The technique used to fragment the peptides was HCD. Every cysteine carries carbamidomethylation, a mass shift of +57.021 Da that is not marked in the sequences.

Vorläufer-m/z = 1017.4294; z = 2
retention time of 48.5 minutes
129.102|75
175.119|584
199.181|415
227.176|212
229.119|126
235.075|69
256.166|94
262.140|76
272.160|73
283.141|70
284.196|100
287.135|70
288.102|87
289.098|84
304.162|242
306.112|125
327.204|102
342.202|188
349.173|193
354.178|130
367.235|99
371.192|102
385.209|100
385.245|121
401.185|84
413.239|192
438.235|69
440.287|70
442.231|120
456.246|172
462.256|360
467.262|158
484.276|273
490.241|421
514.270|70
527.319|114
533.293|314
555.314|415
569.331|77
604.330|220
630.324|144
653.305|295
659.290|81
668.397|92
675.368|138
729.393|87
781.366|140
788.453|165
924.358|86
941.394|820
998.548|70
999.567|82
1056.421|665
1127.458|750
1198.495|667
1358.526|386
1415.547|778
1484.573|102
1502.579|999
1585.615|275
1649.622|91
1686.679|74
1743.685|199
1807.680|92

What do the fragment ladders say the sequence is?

Precursor record: m/z 1017.4294 | charge 2+ | neutral mass 2032.844 Da.

y fragments, read from the C-terminus, starting with one water and one proton (19.018):
y1 175.119: +156.101 = R
y2 304.162: +129.043 = E
y3 490.241: +186.079 = W
y4 653.305: +163.064 = Y
y5 781.366: +128.061 = Q
y6 941.394: +160.028 = C(+57.02)
y7 1056.421: +115.027 = D
y8 1127.458: +71.037 = A
y9 1198.495: +71.037 = A
y10 1358.526: +160.031 = C(+57.02)
y11 1415.547: +57.021 = G
y12 1502.579: +87.032 = S
y13 1649.622: +147.043 = M(+15.99)
y15 1807.680: +158.058 = possibly A + S, or G + T (order not shown)
Mass difference, last y ion to MH+: 226.17 = maybe L/I + L/I

b series from the N-terminal end, starting value H+ (1.007):
b2 227.176: +226.169 = maybe L/I + L/I
b3 284.196: +57.020 = G
b4 385.245: +101.049 = T

These steps get as far as [226.169 Da]GTM[Oxidation]SGCAADCQYWER, leaving the gaps open.

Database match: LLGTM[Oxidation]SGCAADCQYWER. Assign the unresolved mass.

LL weighs 226.168, for the gap of 226.169.
The whole peptide comes to 2032.844 Da, against 2032.844 measured.

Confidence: firm
Explained peaks:
- y1, 175.119
- a2, 199.181
- b2, 227.176
- internal M[Oxidation]S, 235.075
- internal LGT, 272.160
- b3, 284.196
- y2-NH3, 287.135
- internal GTM[Oxidation]-H2O, 288.102
- internal CQ, 289.098
- y2, 304.162
- internal GTM[Oxidation], 306.112
- b4-H2O, 367.235
- b4, 385.245
- y3, 490.241
- b5-H2O, 514.270
- b6-CH4SO, 555.314
- y4, 653.305
- y5, 781.366
- y6, 941.394
- y7, 1056.421
- y8, 1127.458
- y9, 1198.495
- y10, 1358.526
- y11, 1415.547
- y12-H2O, 1484.573
- y12, 1502.579
- y13-CH4SO, 1585.615
- y13, 1649.622
- y15-CH4SO, 1743.685
- y15, 1807.680